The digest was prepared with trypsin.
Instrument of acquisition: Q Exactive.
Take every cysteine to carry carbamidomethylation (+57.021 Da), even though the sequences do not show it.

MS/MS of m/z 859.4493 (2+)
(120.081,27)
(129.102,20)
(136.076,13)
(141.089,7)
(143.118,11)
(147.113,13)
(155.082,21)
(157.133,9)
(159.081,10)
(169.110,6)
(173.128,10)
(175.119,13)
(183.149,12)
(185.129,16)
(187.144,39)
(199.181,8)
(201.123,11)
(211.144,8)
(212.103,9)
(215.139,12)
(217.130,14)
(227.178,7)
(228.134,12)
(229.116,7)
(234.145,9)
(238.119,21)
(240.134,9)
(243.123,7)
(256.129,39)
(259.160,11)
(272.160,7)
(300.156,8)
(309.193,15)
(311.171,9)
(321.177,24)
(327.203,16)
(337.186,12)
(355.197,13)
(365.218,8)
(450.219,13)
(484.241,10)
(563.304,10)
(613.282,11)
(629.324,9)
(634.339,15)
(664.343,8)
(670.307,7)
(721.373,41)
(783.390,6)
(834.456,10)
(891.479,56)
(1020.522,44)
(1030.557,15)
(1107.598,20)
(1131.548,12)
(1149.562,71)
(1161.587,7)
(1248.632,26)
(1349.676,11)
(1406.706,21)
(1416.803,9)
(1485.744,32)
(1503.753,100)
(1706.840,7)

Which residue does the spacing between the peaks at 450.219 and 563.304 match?
It works out to 113.085, which fits leucine or isoleucine (L/I) (residue mass 113.084).

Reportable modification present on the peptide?
No modifications to list.

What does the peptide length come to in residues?
17 residues.

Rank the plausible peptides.
TLPGTVEEGISALESSK (prob. 99%)

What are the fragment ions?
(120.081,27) ?
(129.102,20) y1-H2O
(136.076,13) ?
(141.089,7) ?
(143.118,11) ?
(147.113,13) y1
(155.082,21) internal-PG
(157.133,9) internal-AL-CO
(159.081,10) ?
(169.110,6) ?
(173.128,10) internal-TV-CO
(175.119,13) ?
(183.149,12) internal-LP-CO
(185.129,16) internal-AL
(187.144,39) a2
(199.181,8) ?
(201.123,11) internal-TV
(211.144,8) internal-LP
(212.103,9) ?
(215.139,12) b2
(217.130,14) ?
(227.178,7) ?
(228.134,12) ?
(229.116,7) internal-VE
(234.145,9) y2
(238.119,21) internal-PGT-H2O
(240.134,9) ?
(243.123,7) ?
(256.129,39) internal-PGT
(259.160,11) ?
(272.160,7) internal-ISA
(300.156,8) internal-EGI
(309.193,15) ?
(311.171,9) ?
(321.177,24) y3
(327.203,16) ?
(337.186,12) ?
(355.197,13) internal-PGTV
(365.218,8) ?
(450.219,13) y4
(484.241,10) internal-PGTVE
(563.304,10) y5
(613.282,11) internal-PGTVEE
(629.324,9) ?
(634.339,15) y6
(664.343,8) ?
(670.307,7) ?
(721.373,41) y7
(783.390,6) ?
(834.456,10) y8
(891.479,56) y9
(1020.522,44) y10
(1030.557,15) ?
(1107.598,20) ?
(1131.548,12) y11-H2O
(1149.562,71) y11
(1161.587,7) ?
(1248.632,26) y12
(1349.676,11) y13
(1406.706,21) y14
(1416.803,9) ?
(1485.744,32) y15-H2O
(1503.753,100) y15
(1706.840,7) ?

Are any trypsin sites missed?
No missed cleavages.

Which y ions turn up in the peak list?
y1, y2, y3, y4, y5, y6, y7, y8, y9, y10, y11, y12, y13, y14 and y15.

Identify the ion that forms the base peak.
At m/z 1503.753: y15, corresponding to the last 15 residues (PGTVEEGISALESSK), charge 1+.

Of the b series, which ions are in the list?
b2.